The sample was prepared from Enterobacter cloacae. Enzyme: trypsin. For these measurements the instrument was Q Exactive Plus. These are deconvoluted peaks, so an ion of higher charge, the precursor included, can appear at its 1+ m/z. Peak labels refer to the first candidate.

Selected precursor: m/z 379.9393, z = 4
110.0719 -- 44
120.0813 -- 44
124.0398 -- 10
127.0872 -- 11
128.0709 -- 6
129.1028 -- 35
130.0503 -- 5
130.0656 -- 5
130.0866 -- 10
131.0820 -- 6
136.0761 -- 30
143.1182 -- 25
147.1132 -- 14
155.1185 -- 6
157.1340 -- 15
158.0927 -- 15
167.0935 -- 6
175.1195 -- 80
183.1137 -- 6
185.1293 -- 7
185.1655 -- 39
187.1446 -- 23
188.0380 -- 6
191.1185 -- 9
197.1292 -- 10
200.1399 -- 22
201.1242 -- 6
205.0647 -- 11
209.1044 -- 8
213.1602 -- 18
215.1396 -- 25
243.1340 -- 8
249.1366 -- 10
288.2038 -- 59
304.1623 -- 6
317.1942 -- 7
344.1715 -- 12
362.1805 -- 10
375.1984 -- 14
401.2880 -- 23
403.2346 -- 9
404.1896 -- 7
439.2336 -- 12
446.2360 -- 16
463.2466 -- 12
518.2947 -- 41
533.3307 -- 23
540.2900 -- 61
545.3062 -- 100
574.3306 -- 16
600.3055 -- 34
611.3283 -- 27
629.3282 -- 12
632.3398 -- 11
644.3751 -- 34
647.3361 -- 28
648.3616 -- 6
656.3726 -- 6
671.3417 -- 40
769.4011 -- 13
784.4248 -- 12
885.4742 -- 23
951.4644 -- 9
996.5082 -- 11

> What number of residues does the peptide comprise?
The peptide is 13 residues long.

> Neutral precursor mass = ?
By the relation M = (m/z − 1.00728) × 4, M is 1515.728 Da.

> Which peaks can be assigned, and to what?
110.0719: imm. H
158.0927: y1-NH3
175.1195: y1
205.0647: b2
439.2336: b5-CH4SO
463.2466: y3
600.3055: y4
671.3417: y5
784.4248: y6
885.4742: y7
996.5082: y8-H2O

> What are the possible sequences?
* GM[Oxidation]INAETLAHC[Carbamidomethyl]KR - secure, 99%

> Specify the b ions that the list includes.
b2.

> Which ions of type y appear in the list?
y1, y3, y4, y5, y6 and y7.